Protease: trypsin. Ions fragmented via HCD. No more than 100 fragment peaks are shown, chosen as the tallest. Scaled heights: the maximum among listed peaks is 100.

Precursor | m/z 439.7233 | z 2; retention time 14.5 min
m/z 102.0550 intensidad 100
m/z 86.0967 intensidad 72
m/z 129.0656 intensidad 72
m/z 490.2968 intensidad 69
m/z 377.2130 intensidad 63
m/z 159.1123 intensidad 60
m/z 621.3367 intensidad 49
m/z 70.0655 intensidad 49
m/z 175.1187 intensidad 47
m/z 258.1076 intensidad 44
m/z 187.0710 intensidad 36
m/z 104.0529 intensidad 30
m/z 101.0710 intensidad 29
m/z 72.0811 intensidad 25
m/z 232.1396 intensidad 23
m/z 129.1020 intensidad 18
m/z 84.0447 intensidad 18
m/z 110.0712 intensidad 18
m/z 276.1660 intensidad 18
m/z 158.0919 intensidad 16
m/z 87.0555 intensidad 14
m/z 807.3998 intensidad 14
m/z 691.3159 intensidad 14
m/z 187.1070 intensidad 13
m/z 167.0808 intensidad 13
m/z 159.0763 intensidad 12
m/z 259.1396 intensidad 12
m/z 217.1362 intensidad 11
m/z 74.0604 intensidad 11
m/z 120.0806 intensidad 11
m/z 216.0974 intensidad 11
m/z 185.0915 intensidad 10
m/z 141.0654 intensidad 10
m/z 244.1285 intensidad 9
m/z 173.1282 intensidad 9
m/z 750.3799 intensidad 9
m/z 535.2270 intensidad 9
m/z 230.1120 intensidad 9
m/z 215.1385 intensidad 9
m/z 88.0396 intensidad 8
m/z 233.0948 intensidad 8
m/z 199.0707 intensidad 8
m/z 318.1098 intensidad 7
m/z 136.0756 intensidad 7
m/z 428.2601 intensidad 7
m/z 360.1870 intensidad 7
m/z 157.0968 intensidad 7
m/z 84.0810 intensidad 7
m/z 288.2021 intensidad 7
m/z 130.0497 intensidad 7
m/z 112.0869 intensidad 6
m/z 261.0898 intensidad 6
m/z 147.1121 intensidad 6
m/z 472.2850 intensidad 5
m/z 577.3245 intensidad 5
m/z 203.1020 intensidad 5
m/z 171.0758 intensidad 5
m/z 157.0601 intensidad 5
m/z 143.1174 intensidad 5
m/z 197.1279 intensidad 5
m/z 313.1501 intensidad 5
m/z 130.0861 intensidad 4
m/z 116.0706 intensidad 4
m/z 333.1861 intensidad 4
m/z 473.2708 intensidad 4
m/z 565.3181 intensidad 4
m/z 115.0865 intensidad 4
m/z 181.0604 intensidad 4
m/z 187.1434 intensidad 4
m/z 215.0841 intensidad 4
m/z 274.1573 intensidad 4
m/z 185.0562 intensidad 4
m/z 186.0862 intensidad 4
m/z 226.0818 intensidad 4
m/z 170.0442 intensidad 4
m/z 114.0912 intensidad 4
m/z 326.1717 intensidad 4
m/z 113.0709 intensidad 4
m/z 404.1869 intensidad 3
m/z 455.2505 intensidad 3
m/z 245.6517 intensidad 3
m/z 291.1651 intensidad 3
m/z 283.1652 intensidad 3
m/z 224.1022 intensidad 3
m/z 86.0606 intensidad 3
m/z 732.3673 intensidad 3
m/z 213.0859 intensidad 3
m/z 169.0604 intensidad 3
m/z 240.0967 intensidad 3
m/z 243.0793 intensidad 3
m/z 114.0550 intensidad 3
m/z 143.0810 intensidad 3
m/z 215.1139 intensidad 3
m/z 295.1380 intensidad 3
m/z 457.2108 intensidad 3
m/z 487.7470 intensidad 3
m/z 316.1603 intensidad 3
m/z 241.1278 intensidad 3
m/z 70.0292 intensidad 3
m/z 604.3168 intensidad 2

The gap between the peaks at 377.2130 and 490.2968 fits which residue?
With a residue mass of 113.0841, leucine or isoleucine (L/I) matches the gap of 113.0838.

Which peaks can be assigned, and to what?
102.0550 imm. E | 86.0967 imm. L/I | 129.0656 b2+ | 490.2968 y4+ | 377.2130 y3+ | 621.3367 y5+ | 175.1187 y1+ | 258.1076 b3+ | 187.0710 int GE | 104.0529 imm. M | 101.0710 a2+ | 84.0447 imm. E-H2O | 276.1660 y2+ | 158.0919 y1-NH3+ | 807.3998 y7+ | 159.0763 int GE-CO | 259.1396 y2-NH3+ | 74.0604 imm. T | 185.0915 int TT-H2O | 750.3799 y6+ | 230.1120 a3+ | 215.1385 int LT | 233.0948 int EM-CO | 318.1098 int GEM | 360.1870 y3-NH3+ | 112.0869 imm. R-NH3 | 261.0898 int EM | 472.2850 y4-H2O+ | 203.1020 int TT | 197.1279 int LT-H2O | 473.2708 y4-NH3+ | 187.1434 int LT-CO | 245.6517 y4++ | 732.3673 y6-H2O+ | 169.0604 int GE-H2O | 240.0967 b3-H2O+ | 243.0793 int EM-H2O

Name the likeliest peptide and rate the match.
AGEMLTTR - firm, 99%
Probably co-isolated: SVGVMGDGR/2 at m/z 439.21, with 187.1070 b2+ | 232.1396 y2+ | 244.1285 b3+ | 404.1869 y4+ | 535.2270 y5+ | 691.3159 y7+